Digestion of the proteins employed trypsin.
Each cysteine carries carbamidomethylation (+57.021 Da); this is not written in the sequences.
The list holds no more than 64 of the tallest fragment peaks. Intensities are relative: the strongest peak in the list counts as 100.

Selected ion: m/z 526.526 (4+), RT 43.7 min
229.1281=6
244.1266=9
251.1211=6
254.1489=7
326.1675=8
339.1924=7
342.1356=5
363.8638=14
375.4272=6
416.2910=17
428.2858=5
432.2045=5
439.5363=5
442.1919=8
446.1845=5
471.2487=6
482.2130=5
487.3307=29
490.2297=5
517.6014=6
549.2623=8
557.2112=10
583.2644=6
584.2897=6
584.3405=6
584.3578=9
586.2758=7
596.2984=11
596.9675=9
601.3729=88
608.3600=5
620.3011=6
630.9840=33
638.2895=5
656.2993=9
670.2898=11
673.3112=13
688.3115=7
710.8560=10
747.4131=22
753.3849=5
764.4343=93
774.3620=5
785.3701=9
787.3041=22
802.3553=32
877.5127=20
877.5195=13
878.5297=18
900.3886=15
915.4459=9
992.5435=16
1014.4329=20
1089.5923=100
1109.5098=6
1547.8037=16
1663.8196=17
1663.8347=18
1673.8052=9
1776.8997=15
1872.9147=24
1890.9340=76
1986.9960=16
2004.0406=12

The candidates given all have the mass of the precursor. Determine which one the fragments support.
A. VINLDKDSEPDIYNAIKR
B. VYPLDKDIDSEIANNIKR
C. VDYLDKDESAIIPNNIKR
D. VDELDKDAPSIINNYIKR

Best fit: A

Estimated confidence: 0.99
Peak labels: int DK 244.1266; int PDI 326.1675; y9+++ 363.8638; y3 416.2910; int DKDS 446.1845; int NLDK 471.2487; y4 487.3307; y5-NH3 584.3405; y5 601.3729; y16+++ 630.9840; y12++ 710.8560; y6-NH3 747.4131; y6 764.4343; y7 877.5195; y8 992.5435; y9 1089.5923; y14 1663.8347; y15 1776.8997; y16-H2O 1872.9147; y16 1890.9340; y17-NH3 1986.9960; y17 2004.0406